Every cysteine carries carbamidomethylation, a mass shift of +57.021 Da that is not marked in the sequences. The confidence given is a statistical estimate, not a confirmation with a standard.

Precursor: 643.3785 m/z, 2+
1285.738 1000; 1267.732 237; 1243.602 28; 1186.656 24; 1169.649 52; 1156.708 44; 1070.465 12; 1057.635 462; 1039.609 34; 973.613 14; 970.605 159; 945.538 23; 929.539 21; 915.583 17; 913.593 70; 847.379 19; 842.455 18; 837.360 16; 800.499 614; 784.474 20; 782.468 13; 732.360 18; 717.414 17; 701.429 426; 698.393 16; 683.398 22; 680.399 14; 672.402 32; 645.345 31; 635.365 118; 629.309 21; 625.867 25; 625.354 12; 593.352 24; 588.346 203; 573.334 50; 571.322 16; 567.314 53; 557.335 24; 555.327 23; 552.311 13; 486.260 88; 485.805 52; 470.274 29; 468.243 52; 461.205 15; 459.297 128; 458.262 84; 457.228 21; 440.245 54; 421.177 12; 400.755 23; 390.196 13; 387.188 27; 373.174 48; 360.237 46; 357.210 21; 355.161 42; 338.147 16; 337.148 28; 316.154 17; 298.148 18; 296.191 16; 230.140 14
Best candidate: EVSGIVLEVGRK
Estimated probability: 99%
PTMs: none
Calculated monoisotopic mass: 1284.7402 Da
Bond coverage: 9 of 11
Protein match: Quinone oxidoreductase-like protein 1 (Cryzl1, Q921W4)
Residues: 65-76
Protein's organism: Mus musculus
Neutral mass: 1284.742 Da
Peaks accounted for: 316.154 is b3, 355.161 is b4-H2O, 360.237 is y3, 373.174 is b4, 400.755 is y7++, 458.262 is a5, 459.297 is y4, 468.243 is b5-H2O, 485.805 is y9++, 486.260 is b5, 567.314 is b6-H2O, 571.322 is y5-NH3, 588.346 is y5, 680.399 is b7-H2O, 701.429 is y6, 800.499 is y7, 913.593 is y8, 970.605 is y9, 1039.609 is y10-H2O, 1057.635 is y10, 1156.708 is y11

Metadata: This one is from Mus musculus. Brain tissue sonicated in urea/SDS lysis buffer, lipid and nucleic acid removal, pre-clearing, enrichment of azide-labelled proteins on DBCO agarose beads, digestion, desalting; nanoElute C18 25 cm, 32 min gradient, timsTOF Pro DDA-PASEF. Recorded for this sample: extract: BONCAT-labelled protein enrichment (DBCO beads). Enzyme used for proteolysis: trypsin. Acquired on timsTOF Pro.